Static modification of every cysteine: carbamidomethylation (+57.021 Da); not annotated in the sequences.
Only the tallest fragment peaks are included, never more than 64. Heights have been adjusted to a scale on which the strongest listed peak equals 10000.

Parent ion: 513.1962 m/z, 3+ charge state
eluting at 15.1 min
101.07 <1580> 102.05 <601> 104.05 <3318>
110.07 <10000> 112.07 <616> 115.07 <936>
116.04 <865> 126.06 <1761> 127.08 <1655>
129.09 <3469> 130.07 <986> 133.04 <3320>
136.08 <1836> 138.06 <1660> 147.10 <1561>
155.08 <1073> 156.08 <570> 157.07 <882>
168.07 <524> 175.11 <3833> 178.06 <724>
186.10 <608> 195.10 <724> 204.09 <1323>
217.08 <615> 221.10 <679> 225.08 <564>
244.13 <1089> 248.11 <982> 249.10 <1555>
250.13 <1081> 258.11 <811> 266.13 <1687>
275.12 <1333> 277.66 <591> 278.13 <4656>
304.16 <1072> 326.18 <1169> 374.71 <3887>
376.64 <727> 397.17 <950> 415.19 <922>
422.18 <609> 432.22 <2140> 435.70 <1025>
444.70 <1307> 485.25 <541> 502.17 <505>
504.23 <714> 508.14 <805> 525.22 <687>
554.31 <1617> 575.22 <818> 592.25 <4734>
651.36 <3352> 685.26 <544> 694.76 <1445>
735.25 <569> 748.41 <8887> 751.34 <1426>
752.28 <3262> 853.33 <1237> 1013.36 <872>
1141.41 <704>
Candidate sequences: {"MQHQCTCCQER": 0.99}
Calculated mass: 1536.5690 Da | Specificity: one end was not made by the enzyme
Explained peaks: [(110.07, "Imm-H"), (592.25, "y4"), (133.04, "Imm-C(cam)"), (104.05, "Imm-M"), (752.28, "y5"), (432.22, "y3"), (101.07, "Imm-Q"), (694.76, "y10-H2O++"), (853.33, "y6"), (304.16, "y2"), (397.17, "b3"), (415.19, "y3-NH3"), (1013.36, "y7"), (575.22, "y4-NH3"), (376.64, "y5++"), (1141.41, "y8"), (525.22, "b4"), (735.25, "y5-NH3"), (685.26, "b5")]

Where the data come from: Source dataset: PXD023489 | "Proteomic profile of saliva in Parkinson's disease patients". Sample species: Homo sapiens. Sample conditions: material: saliva. Proteolytic enzyme: trypsin. Instrument of acquisition: Q Exactive.